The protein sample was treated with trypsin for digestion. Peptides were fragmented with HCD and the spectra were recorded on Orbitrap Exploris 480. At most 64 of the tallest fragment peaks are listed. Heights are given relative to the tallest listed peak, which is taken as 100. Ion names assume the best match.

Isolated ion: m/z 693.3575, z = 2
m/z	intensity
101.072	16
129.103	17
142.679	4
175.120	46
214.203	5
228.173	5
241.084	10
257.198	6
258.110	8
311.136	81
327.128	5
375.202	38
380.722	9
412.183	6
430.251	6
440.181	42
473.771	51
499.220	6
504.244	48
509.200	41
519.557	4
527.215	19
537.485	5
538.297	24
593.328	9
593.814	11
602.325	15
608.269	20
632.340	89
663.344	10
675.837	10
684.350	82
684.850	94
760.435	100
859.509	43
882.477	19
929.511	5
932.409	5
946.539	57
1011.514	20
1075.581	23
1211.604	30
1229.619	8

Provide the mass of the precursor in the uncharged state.
1384.700 Da. Working: subtract the proton mass 1.00728 from the m/z, then multiply by 2.

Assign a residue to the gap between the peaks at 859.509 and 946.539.
The difference is 87.030, which corresponds to serine (S), residue mass 87.032.

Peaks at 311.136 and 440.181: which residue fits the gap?
Delta = 129.045; match: glutamate (E) (residue mass 129.043).

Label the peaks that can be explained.
175.120  y1 +R
375.202  y3 +AE
504.244  y4 +E
632.340  y5 +K
760.435  y6 +K
380.722  y6++
859.509  y7 +V
430.251  y7++
946.539  y8 +S
473.771  y8++
1075.581  y9 +E
538.297  y9++
602.325  y10++ +Q
311.136  b3 +(-17.03)-QAQ
440.181  b4 +E
527.215  b5 +S
882.477  b8 +VKK
1011.514  b9 +E
1211.604  b11 +AE
929.511  y8-NH3
593.328  y10-H2O++
593.814  y10-NH3++
509.200  b5-H2O
608.269  b6-H2O
412.183  a4
499.220  a5
684.350  precursor-H2O++
684.850  precursor-NH3++
228.173  internal VK
257.198  internal KK
258.110  internal QE
101.072  Q immonium

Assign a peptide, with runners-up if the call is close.
(-17.03)-QAQESVKKEAER (high, 99%)

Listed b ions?
b3, b4, b5, b8, b9 and b11.